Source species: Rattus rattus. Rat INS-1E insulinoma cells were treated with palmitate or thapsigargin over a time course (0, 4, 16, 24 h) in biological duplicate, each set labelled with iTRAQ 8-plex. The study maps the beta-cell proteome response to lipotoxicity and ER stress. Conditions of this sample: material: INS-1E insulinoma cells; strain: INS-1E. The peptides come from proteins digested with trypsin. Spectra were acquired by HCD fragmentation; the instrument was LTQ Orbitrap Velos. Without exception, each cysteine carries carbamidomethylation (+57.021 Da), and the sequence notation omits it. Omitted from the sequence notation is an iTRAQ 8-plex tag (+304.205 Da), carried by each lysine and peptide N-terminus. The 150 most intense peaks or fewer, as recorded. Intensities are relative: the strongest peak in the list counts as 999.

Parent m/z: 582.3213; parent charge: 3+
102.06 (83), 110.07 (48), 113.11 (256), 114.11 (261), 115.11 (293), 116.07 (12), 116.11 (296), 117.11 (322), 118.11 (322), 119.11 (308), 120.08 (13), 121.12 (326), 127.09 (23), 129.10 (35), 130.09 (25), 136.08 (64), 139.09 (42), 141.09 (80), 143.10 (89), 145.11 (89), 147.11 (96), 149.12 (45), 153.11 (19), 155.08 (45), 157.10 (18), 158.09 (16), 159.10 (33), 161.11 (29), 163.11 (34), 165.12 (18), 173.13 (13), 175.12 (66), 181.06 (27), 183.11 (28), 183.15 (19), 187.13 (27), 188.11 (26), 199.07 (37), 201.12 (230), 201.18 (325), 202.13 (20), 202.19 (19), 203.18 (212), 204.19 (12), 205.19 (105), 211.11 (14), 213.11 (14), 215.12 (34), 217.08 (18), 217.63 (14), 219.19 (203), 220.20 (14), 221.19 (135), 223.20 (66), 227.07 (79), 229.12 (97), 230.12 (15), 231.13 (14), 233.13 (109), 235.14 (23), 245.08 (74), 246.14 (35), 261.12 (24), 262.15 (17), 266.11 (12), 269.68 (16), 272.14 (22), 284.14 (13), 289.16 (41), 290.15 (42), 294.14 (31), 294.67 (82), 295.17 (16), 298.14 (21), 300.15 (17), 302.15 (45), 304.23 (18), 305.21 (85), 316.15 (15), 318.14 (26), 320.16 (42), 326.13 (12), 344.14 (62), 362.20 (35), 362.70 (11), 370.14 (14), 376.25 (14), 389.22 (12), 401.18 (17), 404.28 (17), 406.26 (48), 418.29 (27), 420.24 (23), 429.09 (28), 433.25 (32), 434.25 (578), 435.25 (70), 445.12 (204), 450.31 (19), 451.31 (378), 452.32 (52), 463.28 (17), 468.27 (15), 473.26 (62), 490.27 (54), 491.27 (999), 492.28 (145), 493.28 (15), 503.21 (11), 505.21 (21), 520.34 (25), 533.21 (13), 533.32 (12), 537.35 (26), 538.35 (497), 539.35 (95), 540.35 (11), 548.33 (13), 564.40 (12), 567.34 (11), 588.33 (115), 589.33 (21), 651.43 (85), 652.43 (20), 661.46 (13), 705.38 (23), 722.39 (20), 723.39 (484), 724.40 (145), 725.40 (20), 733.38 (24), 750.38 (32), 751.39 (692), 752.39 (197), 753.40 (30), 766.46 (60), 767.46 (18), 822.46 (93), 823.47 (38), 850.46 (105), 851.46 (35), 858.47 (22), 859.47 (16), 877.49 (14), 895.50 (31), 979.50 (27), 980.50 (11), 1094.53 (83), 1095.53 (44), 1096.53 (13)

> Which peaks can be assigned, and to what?
m/z 491.27: b2
m/z 751.39: b4
m/z 434.25: b1
m/z 538.35: y2
m/z 723.39: a4
m/z 451.31: y1
m/z 121.12: reporter
m/z 117.11: reporter
m/z 118.11: reporter
m/z 119.11: reporter
m/z 116.11: reporter
m/z 115.11: reporter
m/z 114.11: reporter
m/z 113.11: reporter
m/z 201.12: internal-LS
m/z 752.39: b4 isotope
m/z 492.28: b2 isotope
m/z 724.40: a4 isotope
m/z 588.33: b3
m/z 233.13: internal-PY-28
m/z 850.46: b5
m/z 229.12: internal-VE
m/z 539.35: y2 isotope
m/z 822.46: a5
m/z 305.21: tag ion
m/z 651.43: y3
m/z 102.06: imm. E
m/z 1094.53: b7
m/z 227.07: internal-ED-18
m/z 245.08: internal-ED
m/z 435.25: b1 isotope
m/z 136.08: imm. Y
m/z 344.14: internal-VED
m/z 473.26: b2-18
m/z 766.46: y4
m/z 452.32: y1 isotope
m/z 406.26: a1
m/z 155.08: internal-GP
m/z 1095.53: b7 isotope
m/z 823.47: a5 isotope
m/z 851.46: b5 isotope
m/z 895.50: y5
m/z 753.40: b4 2nd isotope
m/z 183.11: internal-LS-18
m/z 979.50: b6
m/z 318.14: internal-GPY
m/z 520.34: y2-18
m/z 261.12: internal-PY
m/z 733.38: b4-18
m/z 127.09: internal-GP-28
m/z 589.33: b3 isotope
m/z 298.14: internal-DLS-18
m/z 202.13: internal-LS isotope
m/z 725.40: a4 2nd isotope
m/z 652.43: y3 isotope
m/z 217.08: internal-ED-28
m/z 767.46: y4 isotope
m/z 463.28: a2
m/z 269.68: y2^2+
m/z 493.28: b2 2nd isotope
m/z 230.12: internal-VE isotope
m/z 316.15: internal-DLS
m/z 877.49: y5-18
m/z 211.11: internal-VE-18
m/z 173.13: internal-LS-28
m/z 1096.53: b7 2nd isotope
m/z 326.13: internal-VED-18
m/z 540.35: y2 2nd isotope
m/z 980.50: b6 isotope

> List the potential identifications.
EGPYVEDLSK
Posterior probability: 99%
Also possible: none in contention

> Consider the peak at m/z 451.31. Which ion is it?
m/z 451.31 is identified as y1, representing the last residue (K), charge 1+.

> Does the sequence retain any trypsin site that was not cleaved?
Missed sites: 0.

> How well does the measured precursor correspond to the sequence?
Calculation gives m/z 582.3241, hence an error of -4.8 ppm.

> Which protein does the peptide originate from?
Kinesin family member 16B (Kif16b, A0ABK0L5F9, Rattus norvegicus), residues 180 to 189; number of other genes with the same peptide: 1.